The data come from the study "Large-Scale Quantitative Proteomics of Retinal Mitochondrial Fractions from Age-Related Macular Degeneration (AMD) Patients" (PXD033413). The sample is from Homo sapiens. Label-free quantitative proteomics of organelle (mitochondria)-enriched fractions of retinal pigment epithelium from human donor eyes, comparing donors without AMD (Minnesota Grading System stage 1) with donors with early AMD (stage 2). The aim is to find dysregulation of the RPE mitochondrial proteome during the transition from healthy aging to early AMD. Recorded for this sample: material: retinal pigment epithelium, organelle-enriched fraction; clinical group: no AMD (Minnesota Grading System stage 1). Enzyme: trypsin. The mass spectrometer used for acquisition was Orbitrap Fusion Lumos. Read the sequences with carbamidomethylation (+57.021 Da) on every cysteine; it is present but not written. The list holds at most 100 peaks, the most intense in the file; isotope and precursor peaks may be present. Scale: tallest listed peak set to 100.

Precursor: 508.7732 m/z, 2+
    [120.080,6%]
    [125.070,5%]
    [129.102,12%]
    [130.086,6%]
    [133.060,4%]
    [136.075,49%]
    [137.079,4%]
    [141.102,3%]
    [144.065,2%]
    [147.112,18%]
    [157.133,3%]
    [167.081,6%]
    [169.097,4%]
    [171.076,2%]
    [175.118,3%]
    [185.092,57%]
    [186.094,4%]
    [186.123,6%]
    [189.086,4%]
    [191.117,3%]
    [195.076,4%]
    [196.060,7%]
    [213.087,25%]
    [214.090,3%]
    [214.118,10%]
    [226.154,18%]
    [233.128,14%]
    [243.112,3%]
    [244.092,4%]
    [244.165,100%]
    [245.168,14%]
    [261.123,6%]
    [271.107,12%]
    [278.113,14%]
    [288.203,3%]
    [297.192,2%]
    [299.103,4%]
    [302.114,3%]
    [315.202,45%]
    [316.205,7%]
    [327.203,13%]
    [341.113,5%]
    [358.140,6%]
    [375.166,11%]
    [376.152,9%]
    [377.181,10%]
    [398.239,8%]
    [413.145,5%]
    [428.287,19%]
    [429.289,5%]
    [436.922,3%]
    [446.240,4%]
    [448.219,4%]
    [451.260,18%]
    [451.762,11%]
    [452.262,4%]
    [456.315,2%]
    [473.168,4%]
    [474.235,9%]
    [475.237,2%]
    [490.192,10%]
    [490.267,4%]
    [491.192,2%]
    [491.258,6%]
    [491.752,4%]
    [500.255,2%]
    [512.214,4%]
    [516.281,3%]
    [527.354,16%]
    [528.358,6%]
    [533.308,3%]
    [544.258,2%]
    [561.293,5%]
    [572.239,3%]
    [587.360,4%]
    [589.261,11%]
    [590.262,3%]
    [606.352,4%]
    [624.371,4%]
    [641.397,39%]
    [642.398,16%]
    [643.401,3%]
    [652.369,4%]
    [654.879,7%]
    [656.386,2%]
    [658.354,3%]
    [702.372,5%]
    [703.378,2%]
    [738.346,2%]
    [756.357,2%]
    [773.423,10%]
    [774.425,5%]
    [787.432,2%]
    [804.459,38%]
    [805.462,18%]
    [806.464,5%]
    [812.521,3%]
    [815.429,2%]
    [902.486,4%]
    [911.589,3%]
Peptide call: DPYNVLAPK
Confidence: 99%
Modifications: none
Molecular formula: C47H73N11O14
Error: -2.0 ppm
Matched intensity: 80%
Bond coverage: 8 of 8
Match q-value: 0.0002
From protein: Cytochrome c oxidase subunit 5B, mitochondrial (COX5B, P10606)
Position in protein: 60-68
Peptide ends: one end was not made by the enzyme
Order taken from the database: none
Identified fragments:
147.112 → y1
244.165 → y2
315.202 → y3
428.287 → y4
527.354 → y5
641.397 → y6
804.459 → y7
451.260 → y8^2
213.087 → b2
376.152 → b3
490.192 → b4
589.261 → b5
129.102 → y1-H2O
130.086 → y1-NH3
226.154 → y2-H2O
297.192 → y3-H2O
624.371 → y6-NH3
787.432 → y7-NH3
195.076 → b2-H2O
358.140 → b3-H2O
473.168 → b4-NH3
572.239 → b5-NH3
756.357 → b7-NH3
185.092 → a2
500.255 → p-NH3^2
141.102 → int. AP-CO
169.097 → int. AP
186.123 → int. NV-CO
214.118 → int. NV
233.128 → int. PY-CO
261.123 → int. PY
278.113 → int. YN
327.203 → int. NVL
375.166 → int. PYN
377.181 → int. YNV
398.239 → int. NVLA
474.235 → int. PYNV
490.267 → int. YNVL
658.354 → int. PYNVLA
136.075 → imm Y
137.079 → imm Y 13C
186.094 → a2 13C
214.090 → b2 13C
245.168 → y2 13C
316.205 → y3 13C
429.289 → y4 13C
451.762 → y8^2 13C
452.262 → y8^2 13C2
475.237 → int. PYNV 13C
491.192 → b4 13C
528.358 → y5 13C
590.262 → b5 13C
642.398 → y6 13C
643.401 → y6 13C2
805.462 → y7 13C
806.464 → y7 13C2